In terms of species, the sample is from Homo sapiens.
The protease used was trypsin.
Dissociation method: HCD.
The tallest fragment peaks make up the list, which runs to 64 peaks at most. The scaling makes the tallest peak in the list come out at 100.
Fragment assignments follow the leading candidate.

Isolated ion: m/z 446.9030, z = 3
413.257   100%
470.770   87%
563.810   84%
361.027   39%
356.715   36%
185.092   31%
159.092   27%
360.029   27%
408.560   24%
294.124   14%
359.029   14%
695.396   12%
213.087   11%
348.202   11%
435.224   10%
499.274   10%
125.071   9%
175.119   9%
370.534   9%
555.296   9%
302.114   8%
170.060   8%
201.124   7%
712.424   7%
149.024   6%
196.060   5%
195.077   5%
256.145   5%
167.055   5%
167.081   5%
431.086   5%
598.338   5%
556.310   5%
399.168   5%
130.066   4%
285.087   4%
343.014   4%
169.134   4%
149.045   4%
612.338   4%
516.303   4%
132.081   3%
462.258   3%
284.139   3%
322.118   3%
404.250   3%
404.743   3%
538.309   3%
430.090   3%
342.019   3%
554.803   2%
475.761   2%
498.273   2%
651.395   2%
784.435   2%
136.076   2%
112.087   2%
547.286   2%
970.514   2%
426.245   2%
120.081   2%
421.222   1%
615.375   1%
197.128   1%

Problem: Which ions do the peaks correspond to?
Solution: {"y1 +R": 175.119, "y4 +GQR": 516.303, "y5 +V": 615.375, "y6 +P": 712.424, "y6²⁺": 356.715, "y7²⁺ +L": 413.257, "y8²⁺ +D": 470.770, "y9²⁺ +W": 563.810, "y10²⁺ +P": 612.338, "y10³⁺": 408.560, "b2 +DP": 213.087, "b3 +W": 399.168, "y4-NH3": 499.274, "y5-NH3": 598.338, "y6-NH3": 695.396, "y6-NH3²⁺": 348.202, "y7-NH3²⁺": 404.743, "y8-NH3²⁺": 462.258, "y9-H2O²⁺": 554.803, "y9-NH3²⁺": 555.296, "b2-H2O": 195.077, "a2": 185.092, "internal PV-CO": 169.134, "internal PV": 197.128, "internal PW-CO": 256.145, "internal PW": 284.139, "internal WD": 302.114, "internal PVGQR": 538.309, "imm(R-NH3)": 112.087, "imm(W)": 159.092}

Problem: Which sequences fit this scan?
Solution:
  DPWDLPVGQRR	0.99